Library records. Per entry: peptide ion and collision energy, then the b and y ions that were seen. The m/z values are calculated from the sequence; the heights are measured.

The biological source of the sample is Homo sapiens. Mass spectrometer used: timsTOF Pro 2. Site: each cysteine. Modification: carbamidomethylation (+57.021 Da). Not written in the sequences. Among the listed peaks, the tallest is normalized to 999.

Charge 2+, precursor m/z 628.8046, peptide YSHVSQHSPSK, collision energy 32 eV
926.41:395 (b8)
869.45:333 (y8)
839.38:542 (b7)
770.38:752 (y7)
702.32:370 (b6)
683.35:999 (y6)
487.23:586 (b4)
418.23:617 (y4)
388.16:703 (b3)
331.20:592 (y3)

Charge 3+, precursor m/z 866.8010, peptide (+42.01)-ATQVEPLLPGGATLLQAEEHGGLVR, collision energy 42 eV
1493.81:110 (y14)
1243.17:106 (y24^2)
1208.64:232 (y11)
1128.62:326 (y22^2)
1095.55:260 (y10)
1079.09:351 (y21^2)
1014.57:999 (y20^2)
967.50:200 (y9)
909.50:463 (y18^2)
896.46:357 (y8)
852.96:655 (y17^2)
781.41:197 (b7)
767.42:222 (y7)
668.33:316 (b6)
571.27:476 (b5)
444.29:260 (y4)
442.23:360 (b4)
343.16:614 (b3)

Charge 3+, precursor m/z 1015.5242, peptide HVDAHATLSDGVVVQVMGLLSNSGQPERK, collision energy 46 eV
1416.73:469 (y13)
1347.21:792 (y26^2)
1302.64:386 (b13)
1166.09:820 (b23^2)
1057.06:538 (y20^2)
1002.50:317 (y9)
999.54:586 (y19^2)
915.46:799 (y8)
880.44:648 (b17^2)
871.96:434 (y16^2)
845.43:427 (b8)
822.43:772 (y15^2)
814.92:999 (b16^2)
765.39:648 (b15^2)
701.36:489 (b14^2)
631.29:682 (b6)
352.16:834 (b3)

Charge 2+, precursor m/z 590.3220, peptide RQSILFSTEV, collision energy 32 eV
1062.56:926 (b9)
933.52:908 (b8)
832.47:536 (b7)
745.44:999 (b6)
598.37:863 (b5)
485.28:781 (b4)

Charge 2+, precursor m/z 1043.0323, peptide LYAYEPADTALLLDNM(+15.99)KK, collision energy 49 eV
1574.81:400 (y14)
1445.77:878 (y13)
1321.67:608 (b12)
1162.65:391 (y10)
1095.50:912 (b10)
1024.46:756 (b9)
990.57:686 (y8)
764.40:791 (y6)
737.35:495 (b6)
651.31:599 (y5)
640.30:660 (b5)
536.29:964 (y4)
348.19:747 (b3)
277.15:999 (b2)

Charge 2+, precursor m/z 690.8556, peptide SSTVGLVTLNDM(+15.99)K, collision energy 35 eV
1105.59:727 (y10)
1006.52:735 (y9)
949.50:647 (y8)
836.42:448 (y7)
737.35:935 (y6)
636.30:983 (y5)
545.29:999 (b6)

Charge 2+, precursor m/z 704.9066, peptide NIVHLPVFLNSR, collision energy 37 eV
1234.69:359 (b11)
1181.68:450 (y10)
1082.61:161 (y9)
945.55:172 (y8)
832.47:373 (y7)
636.35:241 (y5)
577.35:999 (b5)
489.28:344 (y4)
464.26:300 (b4)
376.19:498 (y3)
228.13:315 (b2)